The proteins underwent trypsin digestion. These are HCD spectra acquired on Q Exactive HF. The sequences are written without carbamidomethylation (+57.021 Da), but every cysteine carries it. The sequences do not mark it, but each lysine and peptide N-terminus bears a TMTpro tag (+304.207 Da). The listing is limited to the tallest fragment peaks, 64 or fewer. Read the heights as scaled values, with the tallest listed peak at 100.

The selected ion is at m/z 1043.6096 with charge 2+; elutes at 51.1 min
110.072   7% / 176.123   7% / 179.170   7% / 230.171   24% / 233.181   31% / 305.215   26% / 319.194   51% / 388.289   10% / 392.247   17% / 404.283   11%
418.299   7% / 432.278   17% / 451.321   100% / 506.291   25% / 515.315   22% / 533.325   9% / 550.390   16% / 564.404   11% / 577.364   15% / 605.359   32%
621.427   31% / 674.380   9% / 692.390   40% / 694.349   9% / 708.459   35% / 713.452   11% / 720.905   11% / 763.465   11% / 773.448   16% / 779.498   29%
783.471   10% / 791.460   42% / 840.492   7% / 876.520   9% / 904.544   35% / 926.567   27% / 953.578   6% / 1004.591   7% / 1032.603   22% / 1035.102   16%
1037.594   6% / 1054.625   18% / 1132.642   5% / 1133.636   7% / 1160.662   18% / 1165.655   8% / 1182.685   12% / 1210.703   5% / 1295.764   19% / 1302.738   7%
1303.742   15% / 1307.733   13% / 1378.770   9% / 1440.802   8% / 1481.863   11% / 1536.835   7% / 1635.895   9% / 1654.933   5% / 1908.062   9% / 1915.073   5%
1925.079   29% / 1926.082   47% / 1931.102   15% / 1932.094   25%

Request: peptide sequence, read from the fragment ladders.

The precursor has m/z 1043.6096 and charge 2+, which gives a neutral mass of 2085.205 Da.

y series (read from the C-terminus; start 19.018, water plus a proton):
y1 451.321: +432.303 = K(+304.21)
y2 564.404: +113.083 = L/I
y3 621.427: +57.023 = G
y4 708.459: +87.032 = S
y5 779.498: +71.039 = A
y6 926.567: +147.069 = F
y7 1054.625: +128.058 = Q
y8 1182.685: +128.060 = Q
y9 1295.764: +113.079 = L/I
y? 1481.863: +186.099 = a gap that may be W, or S + V (this step gives no order)
MH+ exceeds the last y ion by 604.35, corresponding to a gap that may be H + Y, or N + W, after taking off the terminal +304.21 (this step gives no order)

b series read N-terminus first; origin at a proton (1.007):
b1 392.247: +391.240 = S with the terminal +304.21
b2 506.291: +114.044 = N
b3 605.359: +99.068 = V
b4 692.390: +87.031 = S
b5 791.460: +99.070 = V
b6 904.544: +113.084 = L/I
b7 1032.603: +128.059 = Q
b8 1160.662: +128.059 = Q
b9 1307.733: +147.071 = F
b10 1378.770: +71.037 = A
b? 1635.895: +257.125 = a gap that may be A + W (this step gives no order)
The gap from the last b ion to the whole peptide (MH+, less water) is 432.31, which corresponds to K(+304.21)

It matches SNVSVLQQFASGLK, which is 2085.208 Da by calculation. Caveat: nothing in these steps tells L from I.

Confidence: confident, 99%
Fragment assignments:
451.321: y1
791.460: b5
692.390: b4
708.459: y4
904.544: b6
605.359: b3
621.427: y3
779.498: y5
926.567: y6
305.215: cleaved tag
506.291: b2
1032.603: b7
1295.764: y9
1054.625: y7
1160.662: b8
392.247: b1
773.448: b5-H2O
1035.102: precursor-NH3++
577.364: a3
1307.733: b9
1182.685: y8
763.465: a5
1481.863: y11
564.404: y2
1378.770: b10
1635.895: b13
674.380: b4-H2O
1165.655: y8-NH3
1037.594: y7-NH3